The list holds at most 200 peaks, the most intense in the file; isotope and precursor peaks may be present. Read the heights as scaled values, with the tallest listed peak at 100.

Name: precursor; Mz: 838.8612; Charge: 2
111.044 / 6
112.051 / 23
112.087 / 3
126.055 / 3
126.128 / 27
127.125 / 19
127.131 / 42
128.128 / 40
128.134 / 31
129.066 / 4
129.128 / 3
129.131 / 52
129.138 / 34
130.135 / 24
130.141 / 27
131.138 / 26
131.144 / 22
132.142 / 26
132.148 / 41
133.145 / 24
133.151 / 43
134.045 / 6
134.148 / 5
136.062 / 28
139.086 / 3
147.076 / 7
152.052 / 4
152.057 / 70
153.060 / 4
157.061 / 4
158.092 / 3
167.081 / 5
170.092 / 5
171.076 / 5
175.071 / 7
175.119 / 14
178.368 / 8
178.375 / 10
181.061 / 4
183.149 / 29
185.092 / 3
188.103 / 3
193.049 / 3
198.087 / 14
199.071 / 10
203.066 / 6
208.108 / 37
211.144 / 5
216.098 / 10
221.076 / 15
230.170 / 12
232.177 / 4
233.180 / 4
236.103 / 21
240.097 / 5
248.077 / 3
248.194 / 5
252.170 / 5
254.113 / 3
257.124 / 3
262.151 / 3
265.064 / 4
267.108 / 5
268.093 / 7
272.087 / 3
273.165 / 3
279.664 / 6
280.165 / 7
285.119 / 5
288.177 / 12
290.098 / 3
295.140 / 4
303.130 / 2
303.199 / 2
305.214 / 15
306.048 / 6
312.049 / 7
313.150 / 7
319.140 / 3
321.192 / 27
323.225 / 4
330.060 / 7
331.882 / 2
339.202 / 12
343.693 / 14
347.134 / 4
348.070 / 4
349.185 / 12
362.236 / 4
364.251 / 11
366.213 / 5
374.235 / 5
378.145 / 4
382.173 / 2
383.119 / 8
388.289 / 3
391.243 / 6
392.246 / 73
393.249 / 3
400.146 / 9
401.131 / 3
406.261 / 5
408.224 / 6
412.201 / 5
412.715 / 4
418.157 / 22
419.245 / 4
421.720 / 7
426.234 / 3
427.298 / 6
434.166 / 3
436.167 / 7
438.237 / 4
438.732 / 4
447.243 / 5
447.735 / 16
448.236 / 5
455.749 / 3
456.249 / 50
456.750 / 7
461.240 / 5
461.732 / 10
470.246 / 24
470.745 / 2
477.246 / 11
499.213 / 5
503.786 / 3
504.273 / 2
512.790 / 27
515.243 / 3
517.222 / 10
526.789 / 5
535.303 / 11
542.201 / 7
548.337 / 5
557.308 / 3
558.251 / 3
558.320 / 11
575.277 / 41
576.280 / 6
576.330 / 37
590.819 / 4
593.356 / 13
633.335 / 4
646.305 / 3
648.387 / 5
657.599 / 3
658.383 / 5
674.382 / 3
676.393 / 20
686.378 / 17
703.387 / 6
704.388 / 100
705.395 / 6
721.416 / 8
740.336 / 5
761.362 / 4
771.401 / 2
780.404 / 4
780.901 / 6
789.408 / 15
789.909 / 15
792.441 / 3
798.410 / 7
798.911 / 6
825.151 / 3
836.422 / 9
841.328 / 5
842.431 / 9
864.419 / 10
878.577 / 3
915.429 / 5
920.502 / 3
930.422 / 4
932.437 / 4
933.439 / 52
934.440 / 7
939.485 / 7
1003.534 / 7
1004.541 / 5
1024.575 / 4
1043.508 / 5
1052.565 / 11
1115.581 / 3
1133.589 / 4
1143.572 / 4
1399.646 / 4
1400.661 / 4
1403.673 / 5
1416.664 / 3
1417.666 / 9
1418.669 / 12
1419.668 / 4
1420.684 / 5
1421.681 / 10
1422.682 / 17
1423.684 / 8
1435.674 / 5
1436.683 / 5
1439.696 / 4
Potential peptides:
#1 (+304.21)-SPSQC(+57.02)S(+79.97)PIQSSD (prob. 98%)
Modifications: a TMTpro tag on the N-terminus, carbamidomethylation on C5 and phosphorylation on S6; Elemental formula: C58[13C]7H107N16[15N]2O29PS; Explained intensity: 44%; Cleavages seen: 7 of 11; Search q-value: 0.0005; Order not shown by the fragments: P2-S3, P7-I8, Q9-S10, S11-D12
Peak labels: 704.39 b(4) | 392.25 b(1) | 129.13 reporter ion | 933.44 b(6)-H3PO4 | 133.15 reporter ion | 127.13 reporter ion | 132.15 reporter ion | 128.13 reporter ion | 576.33 b(3) | 129.14 reporter ion | 128.13 reporter ion | 130.14 reporter ion | 126.13 reporter ion | 132.14 reporter ion | 131.14 reporter ion | 130.14 reporter ion | 133.15 reporter ion | 418.16 y(4)-H2O | 131.14 reporter ion | 676.39 a(4) | 127.13 reporter ion | 686.38 b(4)-H2O | 305.21 cleaved tag | 221.08 y(2) | 339.20 internal PIQ | 558.32 b(3)-H2O | 364.25 a(1) | 864.42 b(5) | 836.42 a(5) | 934.44 b(6)-H3PO4 13C | 436.17 y(4) | 313.15 internal PSQ | 705.40 b(4) 13C | 203.07 y(2)-H2O | 548.34 a(3) | 285.12 internal QSS-H2O | 134.15 reporter ion | 295.14 internal PSQ-H2O | 378.15 internal S(+79.97)PI | 1143.57 b(8)-H3PO4 | 646.31 y(6) | 129.13 reporter ion | 393.25 b(1) 13C | 290.10 y(3)-H2O | 426.23 internal PIQS | 303.13 internal QSS

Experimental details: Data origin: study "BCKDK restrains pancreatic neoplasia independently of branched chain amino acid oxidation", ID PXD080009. Sample species: Mus musculus. Sample details: material: pancreas tissue; extract: phosphopeptide enrichment (Fe-NTA). Digestion of the proteins employed trypsin. MS2 spectra: HCD, acquired on Orbitrap Fusion Lumos.